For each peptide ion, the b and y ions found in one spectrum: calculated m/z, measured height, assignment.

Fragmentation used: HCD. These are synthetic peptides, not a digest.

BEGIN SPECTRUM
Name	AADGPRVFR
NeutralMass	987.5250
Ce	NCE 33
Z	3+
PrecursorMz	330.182
m/z       INTENSITY ion
=============================
143.081   54        b2
175.119   165       y1
289.182   3         y4^2
322.187   71        y2
337.708   34        y5^2
366.219   999       y6^2
421.256   123       y3
423.733   104       y7^2
459.251   173       y8^2
END SPECTRUM

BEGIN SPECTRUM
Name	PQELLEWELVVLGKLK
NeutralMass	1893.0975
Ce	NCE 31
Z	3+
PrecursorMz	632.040
m/z       INTENSITY ion
=============================
147.113   70        y1
226.119   218       b2
260.197   78        y2
329.237   52        y6^2
355.161   195       b3
378.771   65        y7^2
388.292   62        y3
435.313   102       y8^2
445.313   514       y4
468.245   260       b4
499.834   28        y9^2
558.397   669       y5
581.329   267       b5
592.874   99        y10^2
657.466   999       y6
710.372   635       b6
713.937   49        y12^2
756.534   663       y7
770.479   35        y13^2
835.000   148       y14^2
869.618   422       y8
896.451   297       b7
899.030   72        y15^2
998.661   166       y9
1025.494  565       b8
1138.578  226       b9
1184.740  70        y10
1237.646  54        b10
1313.783  28        y11
1336.715  21        b11
1426.867  9         y12
END SPECTRUM

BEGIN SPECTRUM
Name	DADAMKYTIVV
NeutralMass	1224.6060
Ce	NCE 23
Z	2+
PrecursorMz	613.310
m/z       INTENSITY ion
=============================
118.086   141       y1
187.071   36        b2
217.155   359       y2
302.098   59        b3
373.135   49        b4
504.176   65        b5
554.771   46        b10^2
795.334   49        b7
896.382   286       b8
1009.466  999       b9
1108.534  181       b10
END SPECTRUM

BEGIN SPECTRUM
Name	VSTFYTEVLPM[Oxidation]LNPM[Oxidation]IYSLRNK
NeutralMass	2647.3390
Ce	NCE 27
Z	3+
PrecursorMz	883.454
m/z       INTENSITY ion
=============================
147.113   19        y1
187.108   77        b2
288.155   39        b3
435.224   44        b4
569.308   107       y9^2
756.389   30        y12^2
780.436   81        y6
804.915   999       y13^2
828.377   65        b7
861.458   363       y14^2
910.992   218       y15^2
927.446   45        b8
975.513   228       y16^2
1026.037  476       y17^2
1107.568  246       y18^2
1137.609  148       y9
1181.103  110       y19^2
1251.624  43        b21^2
1251.651  43        y10
1275.143  48        y21^2
1608.824  64        y13
END SPECTRUM

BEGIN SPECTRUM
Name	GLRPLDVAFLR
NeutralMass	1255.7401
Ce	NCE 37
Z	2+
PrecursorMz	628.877
m/z       INTENSITY ion
=============================
171.113   227       b2
175.119   797       y1
288.203   68        y2
326.692   14        b6^2
327.214   598       b3
376.227   36        b7^2
411.745   62        b8^2
424.267   10        b4
435.271   56        y3
465.774   108       y8^2
485.279   16        b9^2
506.309   123       y4
537.351   33        b5
543.825   60        y9^2
600.367   17        y10^2
605.377   919       y5
652.378   837       b6
720.404   250       y6
751.446   173       b7
822.483   375       b8
833.488   123       y7
930.541   999       y8
969.552   265       b9
1082.636  61        b10
END SPECTRUM

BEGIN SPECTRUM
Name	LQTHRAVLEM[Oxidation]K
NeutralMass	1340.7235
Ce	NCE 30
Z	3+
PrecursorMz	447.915
m/z       INTENSITY ion
=============================
147.113   59        y1
242.150   180       b2
294.148   119       y2
318.682   28        b5^2
343.198   18        b3
354.201   47        b6^2
403.735   51        b7^2
423.191   17        y3
431.744   53        y7^2
460.277   18        b8^2
500.274   105       y8^2
524.799   81        b9^2
536.275   55        y4
550.798   999       y9^2
598.316   24        b10^2
614.827   373       y10^2
706.380   17        y6
707.395   14        b6
806.463   22        b7
END SPECTRUM

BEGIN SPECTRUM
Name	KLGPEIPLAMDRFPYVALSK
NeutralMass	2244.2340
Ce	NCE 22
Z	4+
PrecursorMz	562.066
m/z       INTENSITY ion
=============================
147.113   30        y1
319.697   22        b6^2
368.224   124       b7^2
389.229   10        y7^2
418.266   14        y4
424.766   23        b8^2
460.284   26        b9^2
466.580   23        y12^3
517.334   12        y5
525.303   269       b5
536.625   999       y14^3
574.320   13        y15^3
598.327   63        y10^2
638.387   455       b6
663.847   142       y11^2
699.366   331       y12^2
734.903   27        b13^2
755.908   120       y13^2
804.434   399       y14^2
848.524   39        b8
END SPECTRUM